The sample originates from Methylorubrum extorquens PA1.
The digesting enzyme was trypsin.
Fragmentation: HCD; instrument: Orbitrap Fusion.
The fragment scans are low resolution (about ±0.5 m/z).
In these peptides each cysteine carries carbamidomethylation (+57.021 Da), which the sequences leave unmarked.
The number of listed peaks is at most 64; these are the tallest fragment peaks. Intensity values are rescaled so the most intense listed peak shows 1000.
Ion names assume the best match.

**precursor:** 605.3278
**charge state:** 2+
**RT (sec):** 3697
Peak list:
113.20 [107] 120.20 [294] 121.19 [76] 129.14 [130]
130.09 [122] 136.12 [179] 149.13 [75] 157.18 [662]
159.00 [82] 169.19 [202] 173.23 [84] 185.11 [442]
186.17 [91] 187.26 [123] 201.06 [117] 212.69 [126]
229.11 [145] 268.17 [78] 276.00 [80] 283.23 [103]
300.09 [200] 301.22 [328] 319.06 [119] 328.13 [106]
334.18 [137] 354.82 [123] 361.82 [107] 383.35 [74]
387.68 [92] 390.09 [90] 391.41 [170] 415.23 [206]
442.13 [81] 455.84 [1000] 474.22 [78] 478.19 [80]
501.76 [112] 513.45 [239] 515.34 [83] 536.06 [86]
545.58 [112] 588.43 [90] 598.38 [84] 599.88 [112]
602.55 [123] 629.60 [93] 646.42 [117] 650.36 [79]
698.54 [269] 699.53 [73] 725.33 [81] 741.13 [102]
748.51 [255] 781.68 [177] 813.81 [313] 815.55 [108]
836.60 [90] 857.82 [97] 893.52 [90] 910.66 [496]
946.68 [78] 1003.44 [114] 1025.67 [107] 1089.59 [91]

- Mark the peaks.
  301.22 → y3 +PGK
415.23 → y4 +N
698.54 → y7 +GLL
813.81 → y8 +D
910.66 → y9 +P
455.84 → y9++
1025.67 → y10 +D
513.45 → y10++
185.11 → b2 +AL
300.09 → b3 +D
129.14 → y1-H2O
283.23 → y3-H2O
893.52 → y9-NH3
157.18 → a2
699.53 → y7 iso1

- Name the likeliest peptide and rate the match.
  ALDPDGLLNPGK [firm]

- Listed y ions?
  y3, y4, y7, y8, y9 and y10.

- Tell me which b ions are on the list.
  b2 and b3.

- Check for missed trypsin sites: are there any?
  Zero missed sites.